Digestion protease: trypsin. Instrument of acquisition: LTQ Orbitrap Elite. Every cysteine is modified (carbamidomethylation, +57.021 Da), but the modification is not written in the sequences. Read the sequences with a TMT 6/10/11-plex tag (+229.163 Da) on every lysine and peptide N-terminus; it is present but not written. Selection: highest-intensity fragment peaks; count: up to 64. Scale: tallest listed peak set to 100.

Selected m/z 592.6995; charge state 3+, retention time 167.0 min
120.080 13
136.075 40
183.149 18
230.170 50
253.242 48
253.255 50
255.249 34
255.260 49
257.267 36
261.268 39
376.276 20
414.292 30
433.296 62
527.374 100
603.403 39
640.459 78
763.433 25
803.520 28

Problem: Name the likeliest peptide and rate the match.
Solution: AILIYPLCGIGK (0.99)

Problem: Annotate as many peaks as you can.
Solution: 527.374 b3, 640.459 b4, 433.296 y2, 230.170 cleaved tag, 136.075 Y immonium, 603.403 y4, 414.292 b2, 803.520 b5, 763.433 y5, 376.276 y1

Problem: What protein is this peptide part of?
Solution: Low-density lipoprotein receptor-related protein 4 (MGAL_10B090227, A0A8B6H8C3), residues 550 to 561.

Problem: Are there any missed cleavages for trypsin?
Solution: It has none.